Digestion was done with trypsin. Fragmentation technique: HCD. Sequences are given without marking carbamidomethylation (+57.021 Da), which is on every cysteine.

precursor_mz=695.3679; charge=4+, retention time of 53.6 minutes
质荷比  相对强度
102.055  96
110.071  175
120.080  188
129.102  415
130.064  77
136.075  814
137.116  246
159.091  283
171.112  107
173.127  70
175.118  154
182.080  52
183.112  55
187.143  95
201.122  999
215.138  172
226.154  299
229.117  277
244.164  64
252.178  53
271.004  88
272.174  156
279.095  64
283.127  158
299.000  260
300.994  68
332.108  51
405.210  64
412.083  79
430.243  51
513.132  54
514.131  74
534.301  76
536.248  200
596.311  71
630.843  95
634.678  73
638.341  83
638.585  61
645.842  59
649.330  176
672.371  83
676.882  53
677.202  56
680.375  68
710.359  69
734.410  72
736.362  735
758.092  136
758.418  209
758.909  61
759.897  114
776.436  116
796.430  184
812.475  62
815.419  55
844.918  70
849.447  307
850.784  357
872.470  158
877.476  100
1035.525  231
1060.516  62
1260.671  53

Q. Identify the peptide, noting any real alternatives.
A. DLYDAGVKRKGTDVPKWISIMTER (confidence 99%)

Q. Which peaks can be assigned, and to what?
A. 102.055: imm(E), 136.075: imm(Y), 159.091: imm(W), 175.118: y1, 201.122: a2, 226.154: int. PK, 229.117: b2, 279.095: int. YD, 405.210: y3, 536.248: y4, 630.843: y10 2+, 638.341: y22 4+, 649.330: y5, 680.375: y11 2+, 710.359: b13 2+, 734.410: y19 3+, 736.362: y6, 758.092: y20 3+, 759.897: b14 2+, 796.430: y21 3+, 849.447: y7, 850.784: y22 3+, 872.470: b16 2+, 1035.525: y8, 1260.671: y10